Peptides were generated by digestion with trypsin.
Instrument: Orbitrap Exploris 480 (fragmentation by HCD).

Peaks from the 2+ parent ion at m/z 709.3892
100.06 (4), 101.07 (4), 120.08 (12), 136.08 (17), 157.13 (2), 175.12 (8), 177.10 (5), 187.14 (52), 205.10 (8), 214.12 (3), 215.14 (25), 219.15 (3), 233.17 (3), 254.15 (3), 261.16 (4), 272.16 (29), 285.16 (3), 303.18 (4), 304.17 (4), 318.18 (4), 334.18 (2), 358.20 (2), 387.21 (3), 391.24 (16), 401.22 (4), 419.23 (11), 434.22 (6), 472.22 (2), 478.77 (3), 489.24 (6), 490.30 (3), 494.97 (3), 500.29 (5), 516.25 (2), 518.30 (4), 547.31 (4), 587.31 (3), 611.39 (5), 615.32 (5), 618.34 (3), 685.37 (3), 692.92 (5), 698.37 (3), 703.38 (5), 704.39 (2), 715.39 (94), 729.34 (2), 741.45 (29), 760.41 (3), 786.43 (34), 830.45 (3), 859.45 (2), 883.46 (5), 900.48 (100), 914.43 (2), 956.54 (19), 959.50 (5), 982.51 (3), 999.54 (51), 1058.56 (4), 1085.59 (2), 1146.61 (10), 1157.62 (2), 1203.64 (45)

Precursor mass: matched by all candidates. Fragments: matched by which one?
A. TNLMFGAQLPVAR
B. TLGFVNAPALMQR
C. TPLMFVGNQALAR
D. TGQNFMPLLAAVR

Candidate B. b and y ions matched in the spectrum: 1 for A, 17 for B, 1 for C and 1 for D.

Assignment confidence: 99%
Marked peaks: y1 = 175.12 | y2 = 303.18 | y3 = 434.22 | y4 = 547.31 | y5 = 618.34 | y6 = 715.39 | y6^2+ = 358.20 | y7 = 786.43 | y8 = 900.48 | y9 = 999.54 | y10 = 1146.61 | y11 = 1203.64 | b2 = 215.14 | b3 = 272.16 | b4 = 419.23 | b5 = 518.30 | b7 = 703.38 | y6-NH3 = 698.37 | y8-NH3 = 883.46 | y9-NH3 = 982.51 | b3-H2O = 254.15 | b4-H2O = 401.22 | b5-H2O = 500.29 | b6-NH3 = 615.32 | b7-H2O = 685.37 | a2 = 187.14 | a4 = 391.24 | a5 = 490.30 | internal GF-CO = 177.10 | internal GF = 205.10 | internal VN = 214.12 | internal VNA = 285.16 | internal GFV = 304.17 | internal LGF = 318.18 | imm Q = 101.07 | imm F = 120.08